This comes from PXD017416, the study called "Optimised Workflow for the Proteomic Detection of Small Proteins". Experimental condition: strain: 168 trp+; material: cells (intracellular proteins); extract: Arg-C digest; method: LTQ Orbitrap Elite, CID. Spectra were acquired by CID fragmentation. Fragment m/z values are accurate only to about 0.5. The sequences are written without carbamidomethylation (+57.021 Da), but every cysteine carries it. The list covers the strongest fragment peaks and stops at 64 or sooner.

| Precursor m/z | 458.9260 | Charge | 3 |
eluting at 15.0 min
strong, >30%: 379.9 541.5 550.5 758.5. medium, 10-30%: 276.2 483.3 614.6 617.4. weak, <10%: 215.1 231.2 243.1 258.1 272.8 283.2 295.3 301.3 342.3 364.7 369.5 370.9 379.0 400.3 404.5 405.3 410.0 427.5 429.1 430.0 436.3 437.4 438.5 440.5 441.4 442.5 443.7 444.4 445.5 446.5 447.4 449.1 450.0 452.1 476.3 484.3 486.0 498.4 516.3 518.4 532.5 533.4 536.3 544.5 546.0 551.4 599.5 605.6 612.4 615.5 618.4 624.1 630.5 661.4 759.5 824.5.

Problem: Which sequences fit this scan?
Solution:
1. FKEIVPGKAEEK - very high

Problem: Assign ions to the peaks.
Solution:
| m/z | ion |
|---|---|
| 476.3 | y4 |
| 661.4 | y6 |
| 758.5 | y7 |
| 379.9 | y7^2 |
| 429.1 | y8^2 |
| 614.6 | y11^2 |
| 518.4 | b4 |
| 617.4 | b5 |
| 599.5 | b5-18 |
| 258.1 | y2-18 or b2-18 |
| 276.2 | y2 or b2 |
| 541.5 | b10-18^2 or y10-18^2 |
| 550.5 | y10^2 or b10^2 |
| 618.4 | b5+i |
| 759.5 | y7+i |

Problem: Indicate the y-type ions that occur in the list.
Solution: y4, y6, y7, y8 and y11.

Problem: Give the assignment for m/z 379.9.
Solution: m/z 379.9 is labelled y7^2, which refers to the last 7 residues (PGKAEEK), charge 2+.

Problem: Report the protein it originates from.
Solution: UPF0223 protein YktA (yktA, Q45497), residues 46 to 57.

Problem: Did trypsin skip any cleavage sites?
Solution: Uncut after K2 and K8; total 2.